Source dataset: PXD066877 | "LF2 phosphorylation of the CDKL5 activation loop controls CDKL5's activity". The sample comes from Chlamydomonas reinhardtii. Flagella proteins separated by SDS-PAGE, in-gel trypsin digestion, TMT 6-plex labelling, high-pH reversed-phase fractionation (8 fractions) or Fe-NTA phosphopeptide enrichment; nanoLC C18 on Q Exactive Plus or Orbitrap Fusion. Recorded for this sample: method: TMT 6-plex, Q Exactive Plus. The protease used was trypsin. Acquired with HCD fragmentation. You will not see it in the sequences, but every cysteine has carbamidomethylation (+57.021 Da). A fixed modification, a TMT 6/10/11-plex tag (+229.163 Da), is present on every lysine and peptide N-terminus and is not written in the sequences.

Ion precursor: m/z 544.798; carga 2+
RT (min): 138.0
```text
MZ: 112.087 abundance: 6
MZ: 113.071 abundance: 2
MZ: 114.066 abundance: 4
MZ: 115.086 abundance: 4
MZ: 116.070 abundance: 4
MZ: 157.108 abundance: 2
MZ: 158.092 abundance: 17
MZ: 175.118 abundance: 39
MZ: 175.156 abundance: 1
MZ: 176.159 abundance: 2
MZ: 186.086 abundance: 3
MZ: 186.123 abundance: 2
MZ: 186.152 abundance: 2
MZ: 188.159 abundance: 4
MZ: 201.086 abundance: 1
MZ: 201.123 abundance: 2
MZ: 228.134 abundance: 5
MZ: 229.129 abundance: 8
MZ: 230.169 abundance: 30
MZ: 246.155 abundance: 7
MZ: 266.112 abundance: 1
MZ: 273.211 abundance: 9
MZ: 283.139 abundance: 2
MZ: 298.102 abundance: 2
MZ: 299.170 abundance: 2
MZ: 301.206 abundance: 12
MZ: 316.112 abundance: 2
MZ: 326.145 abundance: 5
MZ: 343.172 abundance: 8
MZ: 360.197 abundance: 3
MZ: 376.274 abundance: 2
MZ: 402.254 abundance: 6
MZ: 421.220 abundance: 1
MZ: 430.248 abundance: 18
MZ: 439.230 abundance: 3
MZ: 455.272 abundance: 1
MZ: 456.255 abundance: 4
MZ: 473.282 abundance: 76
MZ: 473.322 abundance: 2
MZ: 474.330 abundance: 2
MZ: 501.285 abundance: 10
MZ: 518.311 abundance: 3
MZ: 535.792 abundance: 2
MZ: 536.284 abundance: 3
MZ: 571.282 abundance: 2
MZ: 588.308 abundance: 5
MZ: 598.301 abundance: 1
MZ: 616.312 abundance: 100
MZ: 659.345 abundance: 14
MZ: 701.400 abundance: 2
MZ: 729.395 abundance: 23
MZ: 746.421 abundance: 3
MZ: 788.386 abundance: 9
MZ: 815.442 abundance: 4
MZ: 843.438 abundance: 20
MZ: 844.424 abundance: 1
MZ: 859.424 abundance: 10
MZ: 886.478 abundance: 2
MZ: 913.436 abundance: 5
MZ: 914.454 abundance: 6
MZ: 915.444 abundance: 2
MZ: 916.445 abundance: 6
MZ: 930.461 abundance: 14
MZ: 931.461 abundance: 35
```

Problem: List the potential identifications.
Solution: AEADLNAR (99%)

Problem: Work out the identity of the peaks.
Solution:
175.118	y1
246.155	y2
360.197	y3
473.282	y4
588.308	y5
659.345	y6
788.386	y7
301.206	b1
430.248	b2
501.285	b3
616.312	b4
729.395	b5
843.438	b6
157.108	y1-H2O
158.092	y1-NH3
229.129	y2-NH3
343.172	y3-NH3
455.272	y4-H2O
456.255	y4-NH3
571.282	y5-NH3
598.301	b4-H2O
273.211	a1
402.254	a2
701.400	a5
815.442	a6
535.792	prec-H2O 2+
536.284	prec-NH3 2+
186.086	internal-NA
201.086	internal-EA
228.134	internal-LN
298.102	internal-EAD-H2O
299.170	internal-LNA
316.112	internal-EAD
112.087	R-NH3 immonium
230.169	whole tag

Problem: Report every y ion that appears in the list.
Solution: y1, y2, y3, y4, y5, y6 and y7.

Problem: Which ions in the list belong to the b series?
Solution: b1, b2, b3, b4, b5 and b6.

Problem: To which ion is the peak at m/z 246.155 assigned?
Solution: Identity of m/z 246.155: y2 - the last 2 residues (AR), charge 1+.

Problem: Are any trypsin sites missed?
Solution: No.